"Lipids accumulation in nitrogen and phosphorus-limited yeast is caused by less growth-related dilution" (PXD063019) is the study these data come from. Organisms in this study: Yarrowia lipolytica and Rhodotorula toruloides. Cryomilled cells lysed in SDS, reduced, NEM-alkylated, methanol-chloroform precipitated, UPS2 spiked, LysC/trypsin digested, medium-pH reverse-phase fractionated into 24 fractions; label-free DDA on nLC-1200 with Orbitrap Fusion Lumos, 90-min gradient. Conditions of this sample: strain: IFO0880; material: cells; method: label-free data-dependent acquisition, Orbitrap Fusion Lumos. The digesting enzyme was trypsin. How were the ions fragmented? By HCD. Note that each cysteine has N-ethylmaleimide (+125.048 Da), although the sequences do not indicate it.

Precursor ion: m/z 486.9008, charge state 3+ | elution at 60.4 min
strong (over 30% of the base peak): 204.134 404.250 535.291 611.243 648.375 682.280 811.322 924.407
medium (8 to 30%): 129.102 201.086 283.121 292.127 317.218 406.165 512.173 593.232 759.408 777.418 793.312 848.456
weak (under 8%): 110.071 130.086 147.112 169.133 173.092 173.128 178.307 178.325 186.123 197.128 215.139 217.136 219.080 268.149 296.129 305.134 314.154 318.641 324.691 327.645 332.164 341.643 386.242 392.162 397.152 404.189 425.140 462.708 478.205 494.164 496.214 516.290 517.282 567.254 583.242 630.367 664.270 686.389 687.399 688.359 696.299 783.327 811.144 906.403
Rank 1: DGDHSVAELMSIGK - very high, 99%
Modifications: none; Chemical formula: C60H99N17O23S; Mass error: -1.0 ppm; Backbone bonds with an ion: 10 of 13; Observed mass: 1457.681 Da
Explained peaks:
immonium H: 110.07
y1-H2O: 129.10
y1-NH3: 130.09
y1: 147.11
int. AE-CO: 173.09
y2-H2O: 186.12
int. AE: 201.09
y2: 204.13
int. MS: 219.08
y5++: 268.15
int. LMS-H2O: 314.15
y3: 317.22
y6++: 324.69
int. LMS: 332.16
b7++: 341.64
y4-H2O: 386.24
y4: 404.25
b8++: 406.17
b4: 425.14
b9++: 462.71
b5-H2O: 494.16
b5: 512.17
y5-H2O: 517.28
y5: 535.29
b6-H2O: 593.23
b6: 611.24
y6-H2O: 630.37
y6: 648.38
b7-H2O: 664.27
b7: 682.28
y7-H2O: 759.41
y7: 777.42
a8: 783.33
b8-H2O: 793.31
b8: 811.32
y8: 848.46
b9-H2O: 906.40
b9: 924.41